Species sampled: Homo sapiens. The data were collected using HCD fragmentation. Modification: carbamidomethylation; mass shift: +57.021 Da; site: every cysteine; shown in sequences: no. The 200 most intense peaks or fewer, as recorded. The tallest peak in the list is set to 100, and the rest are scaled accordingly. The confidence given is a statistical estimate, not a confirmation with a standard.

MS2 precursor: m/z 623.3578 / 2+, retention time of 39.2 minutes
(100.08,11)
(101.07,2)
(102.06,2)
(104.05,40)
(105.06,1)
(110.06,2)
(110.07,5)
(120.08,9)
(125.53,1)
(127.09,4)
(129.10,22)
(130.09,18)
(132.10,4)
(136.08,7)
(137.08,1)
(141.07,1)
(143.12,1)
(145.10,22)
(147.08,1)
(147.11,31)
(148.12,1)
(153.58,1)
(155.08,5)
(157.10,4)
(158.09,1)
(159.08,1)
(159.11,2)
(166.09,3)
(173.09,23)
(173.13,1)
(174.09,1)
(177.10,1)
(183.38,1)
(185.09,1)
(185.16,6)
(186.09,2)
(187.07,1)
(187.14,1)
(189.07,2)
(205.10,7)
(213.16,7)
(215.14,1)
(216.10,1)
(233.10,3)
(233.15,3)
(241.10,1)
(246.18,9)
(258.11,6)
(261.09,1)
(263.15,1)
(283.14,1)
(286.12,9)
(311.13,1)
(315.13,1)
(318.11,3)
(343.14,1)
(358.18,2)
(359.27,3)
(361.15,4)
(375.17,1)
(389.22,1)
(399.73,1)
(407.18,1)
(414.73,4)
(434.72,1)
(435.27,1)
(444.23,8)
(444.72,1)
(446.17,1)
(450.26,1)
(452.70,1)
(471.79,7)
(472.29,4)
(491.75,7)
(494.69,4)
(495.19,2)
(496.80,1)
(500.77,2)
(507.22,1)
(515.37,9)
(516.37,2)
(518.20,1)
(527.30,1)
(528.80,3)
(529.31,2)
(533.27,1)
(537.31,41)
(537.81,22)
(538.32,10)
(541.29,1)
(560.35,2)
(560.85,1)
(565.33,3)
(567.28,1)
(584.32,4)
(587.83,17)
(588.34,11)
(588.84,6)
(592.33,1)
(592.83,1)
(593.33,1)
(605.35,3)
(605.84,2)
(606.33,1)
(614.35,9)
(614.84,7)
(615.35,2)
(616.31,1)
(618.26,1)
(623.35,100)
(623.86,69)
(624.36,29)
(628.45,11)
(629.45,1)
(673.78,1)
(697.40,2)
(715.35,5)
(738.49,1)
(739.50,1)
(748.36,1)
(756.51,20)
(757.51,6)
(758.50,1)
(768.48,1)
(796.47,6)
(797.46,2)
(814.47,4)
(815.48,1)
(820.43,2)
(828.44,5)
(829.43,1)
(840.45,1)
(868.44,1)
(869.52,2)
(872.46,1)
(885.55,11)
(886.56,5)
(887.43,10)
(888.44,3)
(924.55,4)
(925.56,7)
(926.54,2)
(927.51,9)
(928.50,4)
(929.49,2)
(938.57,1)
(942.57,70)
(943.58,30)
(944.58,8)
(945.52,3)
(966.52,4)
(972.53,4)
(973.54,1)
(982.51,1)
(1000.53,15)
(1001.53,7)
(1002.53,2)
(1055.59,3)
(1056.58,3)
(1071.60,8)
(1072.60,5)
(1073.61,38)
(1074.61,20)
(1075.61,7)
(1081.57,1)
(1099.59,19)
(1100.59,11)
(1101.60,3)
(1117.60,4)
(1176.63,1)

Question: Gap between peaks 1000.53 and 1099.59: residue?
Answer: Delta = 99.06; match: valine (V) (residue mass 99.07).

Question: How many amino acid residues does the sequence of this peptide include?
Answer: It has 11 residues.

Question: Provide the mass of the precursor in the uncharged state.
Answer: 1244.701 Da, from (m/z − 1.00728) × 2.

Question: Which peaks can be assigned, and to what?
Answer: 623.35 is parent^2, 942.57 is y8, 623.86 is parent^2 iso1, 537.31 is y9^2, 104.05 is imm(M), 1073.61 is y9, 147.11 is y1, 943.58 is y8 iso1, 624.36 is parent^2 iso2, 173.09 is b2, 129.10 is y1-18, 145.10 is a2, 537.81 is y9^2 iso1, 1074.61 is y9 iso1, 756.51 is y6, 1099.59 is b10, 130.09 is y1-17, 587.83 is y10^2, 1000.53 is b9, 588.34 is y10^2 iso1, 885.55 is y7, 1100.59 is b10 iso1, 628.45 is y5, 538.32 is y9^2 iso2, 887.43 is b8, 614.35 is parent-18^2, 286.12 is b3-18, 515.37 is y4, 246.18 is y2, 1071.60 is a10, 444.23 is b8^2, 944.58 is y8 iso2, 471.79 is y8^2, 614.84 is parent-17^2, 213.16 is int LV, 1075.61 is y9 iso2, 205.10 is int TM-28, 1001.53 is b9 iso1, 757.51 is y6 iso1, 185.16 is int LV-28, 258.11 is int EQ, 588.84 is y10^2 iso2, 1072.60 is a10 iso1, 886.56 is y7 iso1, 155.08 is b2-18, 472.29 is y8^2 iso1, 361.15 is b4, 972.53 is a9, 1101.60 is b10 iso2, 1056.58 is y9-17, 528.80 is y9-17^2, 233.10 is int TM, 359.27 is y3, 318.11 is int MGE, 888.44 is b8 iso1, 102.06 is imm(E), 189.07 is int MG, 1002.53 is b9 iso2, 101.07 is imm(Q), 516.37 is y4 iso1, 500.77 is b9^2, 615.35 is parent-17^2 iso1, 187.07 is int GE, 973.54 is a9 iso1, 148.12 is y1 iso1, 629.45 is y5 iso1, 527.30 is int EQLR, 105.06 is imm(M) iso1, 174.09 is b2 iso1, 618.26 is b6, 541.29 is b10-18^2, 982.51 is b9-18, 315.13 is int GEQ, 159.08 is int GE-28, 343.14 is b4-18

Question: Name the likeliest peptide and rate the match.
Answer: ATMGEQLRLVK
Posterior probability: 0.99
Not ruled out: none found

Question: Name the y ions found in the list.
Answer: y1, y2, y3, y4, y5, y6, y7, y8, y9 and y10.